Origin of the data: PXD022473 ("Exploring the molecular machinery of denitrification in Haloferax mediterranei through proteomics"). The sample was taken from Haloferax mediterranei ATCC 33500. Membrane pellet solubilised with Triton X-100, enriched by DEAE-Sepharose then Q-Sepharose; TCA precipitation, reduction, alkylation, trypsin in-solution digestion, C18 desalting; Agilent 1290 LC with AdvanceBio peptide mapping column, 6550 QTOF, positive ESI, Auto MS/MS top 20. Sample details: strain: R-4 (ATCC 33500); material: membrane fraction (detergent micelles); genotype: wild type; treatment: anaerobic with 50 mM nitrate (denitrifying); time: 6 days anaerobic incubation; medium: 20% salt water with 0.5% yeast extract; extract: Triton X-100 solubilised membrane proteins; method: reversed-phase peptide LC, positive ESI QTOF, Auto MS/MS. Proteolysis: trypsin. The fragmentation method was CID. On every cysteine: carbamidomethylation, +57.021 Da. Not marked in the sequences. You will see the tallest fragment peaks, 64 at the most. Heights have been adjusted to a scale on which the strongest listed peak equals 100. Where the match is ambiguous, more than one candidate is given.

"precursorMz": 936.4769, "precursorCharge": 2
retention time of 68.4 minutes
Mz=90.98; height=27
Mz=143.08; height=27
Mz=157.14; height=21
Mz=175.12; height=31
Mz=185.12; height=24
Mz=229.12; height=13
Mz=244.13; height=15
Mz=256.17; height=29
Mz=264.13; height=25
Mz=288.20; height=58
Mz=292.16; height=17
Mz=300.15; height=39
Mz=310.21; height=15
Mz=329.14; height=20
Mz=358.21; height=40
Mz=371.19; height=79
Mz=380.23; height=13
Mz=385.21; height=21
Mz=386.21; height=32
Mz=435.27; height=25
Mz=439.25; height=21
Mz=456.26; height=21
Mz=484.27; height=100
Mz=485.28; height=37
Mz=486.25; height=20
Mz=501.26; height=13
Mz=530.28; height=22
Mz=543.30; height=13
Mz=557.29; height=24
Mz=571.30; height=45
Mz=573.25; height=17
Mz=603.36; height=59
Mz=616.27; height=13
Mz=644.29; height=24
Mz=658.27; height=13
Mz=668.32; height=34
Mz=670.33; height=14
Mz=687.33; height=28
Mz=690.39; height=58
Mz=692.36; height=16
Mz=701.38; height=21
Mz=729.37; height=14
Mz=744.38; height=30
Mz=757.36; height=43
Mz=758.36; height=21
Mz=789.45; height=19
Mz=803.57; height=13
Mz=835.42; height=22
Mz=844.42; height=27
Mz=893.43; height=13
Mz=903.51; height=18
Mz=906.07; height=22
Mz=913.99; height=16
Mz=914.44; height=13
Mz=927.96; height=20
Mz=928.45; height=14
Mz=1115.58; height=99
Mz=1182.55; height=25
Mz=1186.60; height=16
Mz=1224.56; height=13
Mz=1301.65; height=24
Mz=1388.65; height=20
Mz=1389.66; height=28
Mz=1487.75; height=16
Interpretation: LAAEVSDAPDNVSPAFIR, probability 99%
Mods: none
Chemical formula: C82H130N22O28
Precursor error: -1.7 ppm
Intensity explained: 56%
Bond coverage: 14 of 17
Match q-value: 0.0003
Fragment matches: 484.27 (b(5)) | 1115.58 (y(10)) | 371.19 (int AAEV) | 603.36 (y(5)) | 288.20 (y(2)) | 690.39 (y(6)) | 757.36 (b(8)) | 300.15 (int AEV) | 668.32 (b(7)-18) | 175.12 (y(1)) | 744.38 (y(14)(2+)) | 256.17 (b(3)) | 844.42 (y(16)(2+)) | 435.27 (y(3)) | 1182.55 (b(12)) | 1301.65 (y(12)) | 835.42 (y(16)-18(2+)) | 157.14 (a(2)) | 385.21 (b(4)) | 329.14 (int DNV) | 927.96 (precursor-17(2+)) | 789.45 (y(7)) | 903.51 (y(8)) | 1186.60 (y(11)) | 1487.75 (y(14)) | 729.37 (a(8)) | 501.26 (y(9)-17(2+)) | 229.12 (int EV)